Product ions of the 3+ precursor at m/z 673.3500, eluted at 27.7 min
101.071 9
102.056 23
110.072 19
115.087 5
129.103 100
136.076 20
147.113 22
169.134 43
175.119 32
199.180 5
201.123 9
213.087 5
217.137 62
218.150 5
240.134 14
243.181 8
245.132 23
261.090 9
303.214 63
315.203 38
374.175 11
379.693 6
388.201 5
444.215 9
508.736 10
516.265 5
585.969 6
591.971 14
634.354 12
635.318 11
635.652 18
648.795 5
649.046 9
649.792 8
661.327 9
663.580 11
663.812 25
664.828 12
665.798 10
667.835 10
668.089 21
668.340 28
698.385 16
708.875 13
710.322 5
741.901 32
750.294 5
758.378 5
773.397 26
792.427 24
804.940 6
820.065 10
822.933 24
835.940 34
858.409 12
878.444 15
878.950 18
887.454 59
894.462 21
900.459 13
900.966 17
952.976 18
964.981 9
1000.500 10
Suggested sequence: LMEVEKEKQELQDDKR
P(correct): 0.90
Alternatives: none
Modifications: none
Theoretical neutral mass: 2017.0150 Da
Mass error: +6.5 ppm
Intensity explained: 39%
Taxon: Homo sapiens
Neutral mass: 2017.028 Da
Marked peaks: imm Q = 101.07, imm E = 102.06, y1 = 175.12, a2 = 217.14, b2 = 245.13, y2 = 303.21, b3 = 374.18, y8²⁺ = 516.27, y14³⁺ = 591.97, y15³⁺ = 635.65, y5 = 661.33, y11²⁺ = 708.88, y12²⁺ = 773.40, y13²⁺ = 822.93, b14²⁺ = 858.41, y14-H2O²⁺ = 878.44, y14-H2O²⁺ isotope = 878.95, y14²⁺ = 887.45, y15²⁺ = 952.98

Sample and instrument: organism=Homo sapiens. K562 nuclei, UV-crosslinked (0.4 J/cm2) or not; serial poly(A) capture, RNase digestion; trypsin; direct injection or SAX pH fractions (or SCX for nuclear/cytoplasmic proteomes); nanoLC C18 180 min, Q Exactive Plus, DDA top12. Sample details: strain: K562; material: nuclear fraction; extract: total protein; method: nanoLC-MS/MS Q Exactive Plus, data-dependent. Proteins were cut into peptides with trypsin. The spectra were recorded with HCD fragmentation.